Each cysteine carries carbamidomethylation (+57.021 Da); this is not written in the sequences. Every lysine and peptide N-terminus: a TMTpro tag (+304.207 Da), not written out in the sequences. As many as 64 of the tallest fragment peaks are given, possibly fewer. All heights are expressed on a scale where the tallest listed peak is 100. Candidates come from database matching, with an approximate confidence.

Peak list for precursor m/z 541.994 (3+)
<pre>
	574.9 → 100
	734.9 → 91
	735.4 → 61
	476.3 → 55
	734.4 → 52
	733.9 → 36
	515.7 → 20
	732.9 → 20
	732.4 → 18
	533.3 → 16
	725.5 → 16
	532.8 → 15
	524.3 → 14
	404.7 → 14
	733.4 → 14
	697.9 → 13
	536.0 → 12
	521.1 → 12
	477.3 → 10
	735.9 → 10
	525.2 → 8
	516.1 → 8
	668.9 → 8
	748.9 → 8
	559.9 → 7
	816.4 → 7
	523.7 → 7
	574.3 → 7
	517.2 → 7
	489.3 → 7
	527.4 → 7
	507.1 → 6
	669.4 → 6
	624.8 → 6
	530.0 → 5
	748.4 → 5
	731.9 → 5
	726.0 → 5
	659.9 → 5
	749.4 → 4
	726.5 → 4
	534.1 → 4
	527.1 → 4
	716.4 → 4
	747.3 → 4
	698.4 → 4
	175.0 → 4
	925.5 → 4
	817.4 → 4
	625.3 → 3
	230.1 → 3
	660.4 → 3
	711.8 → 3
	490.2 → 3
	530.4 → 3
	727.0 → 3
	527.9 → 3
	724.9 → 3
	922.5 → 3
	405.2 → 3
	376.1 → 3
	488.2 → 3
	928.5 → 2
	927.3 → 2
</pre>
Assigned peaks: 574.9: b5^2+, 476.3: y4, 725.5: b8^2+, 404.7: b2^2+, 536.0: parent-H2O^3+, 477.3: y4 isotope, 668.9: b7^2+, 816.4: y7, 175.0: y1, 817.4: y7 isotope, 376.1: b1
Best hit: AKPQDTSIR
Probability: 99%
Other possibilities: none found
Calculated monoisotopic mass: 1622.9601 Da | Explained intensity: 29% | Bond coverage: 5 of 8 | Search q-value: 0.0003 | From protein: Sulfurtransferase (KY5_3789c, A0A291QBE7) | Protein positions: 139-147 | Measured neutral mass: 1622.960 Da

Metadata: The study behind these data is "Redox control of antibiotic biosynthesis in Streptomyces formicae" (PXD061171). The sample material stems from Streptomyces formicae. Sample conditions: material: whole-cell biomass; medium: SFM agar; time: 5 days growth. Cleaved with trypsin. Precursors were fragmented using CID; instrument: Orbitrap Eclipse. MS2 resolution: low (0.5 m/z tolerance).